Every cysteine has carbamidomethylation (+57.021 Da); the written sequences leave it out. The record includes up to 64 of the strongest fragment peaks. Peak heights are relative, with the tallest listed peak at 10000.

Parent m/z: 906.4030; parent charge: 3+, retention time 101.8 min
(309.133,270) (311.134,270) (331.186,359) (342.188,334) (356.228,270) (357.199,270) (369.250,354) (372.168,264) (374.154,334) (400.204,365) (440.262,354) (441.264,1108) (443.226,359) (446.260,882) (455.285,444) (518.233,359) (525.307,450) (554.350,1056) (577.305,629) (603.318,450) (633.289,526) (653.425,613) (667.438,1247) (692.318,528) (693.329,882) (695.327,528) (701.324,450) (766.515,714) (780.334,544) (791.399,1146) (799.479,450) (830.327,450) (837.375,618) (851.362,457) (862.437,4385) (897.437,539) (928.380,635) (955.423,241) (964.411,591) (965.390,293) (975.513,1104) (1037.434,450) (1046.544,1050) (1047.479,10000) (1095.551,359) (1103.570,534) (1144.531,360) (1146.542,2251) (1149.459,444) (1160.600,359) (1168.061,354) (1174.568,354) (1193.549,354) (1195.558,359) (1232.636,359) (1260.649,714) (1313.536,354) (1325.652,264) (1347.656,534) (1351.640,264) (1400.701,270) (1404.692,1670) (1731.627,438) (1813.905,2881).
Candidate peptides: {"TASCGGTACVNSFGDEQLAVDMLADK": "fairly confident, 90%"}
Mods: only the fixed ones
Elemental formula: C110H177N31O43S3
Calculated monoisotopic mass: 2716.1779 Da
Precursor mass error: +3.4 ppm
Bond coverage: 11 of 25
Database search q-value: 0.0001
Labelled peaks:
mz,ion
374.154,CVN internal
446.260,y(4)
577.305,y(5)
692.318,y(6)
791.399,y(7)
862.437,y(8)
965.390,b(10)
975.513,y(9)
1103.570,y(10)
1232.636,y(11)
1313.536,b(13)
1347.656,y(12)
1404.692,y(13)
Probable co-eluting peptide: IVVELIVPVACEQGMR [z=2] - b(6) 667.438, b(7) 766.515, y(9) 1047.479, y(10) 1146.542

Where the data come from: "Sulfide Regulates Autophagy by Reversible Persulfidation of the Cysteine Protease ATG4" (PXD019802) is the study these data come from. Taxon: Arabidopsis thaliana. The study asks whether hydrogen sulfide controls autophagy in Arabidopsis through persulfidation of the cysteine protease ATG4. For proteomics, leaves of soil-grown wild-type plants sprayed with water or abscisic acid (ABA) for 0, 3 and 6 h were enriched for persulfidated proteins. Three biological replicates were analysed by DDA and SWATH-MS. Sample conditions: genotype: wild type; material: leaf; treatment: abscisic acid; time: 3 h; medium: soil; extract: persulfidated proteins (tag-switch, streptavidin enrichment). Proteins were proteolysed with trypsin. Data were collected on TripleTOF 5600.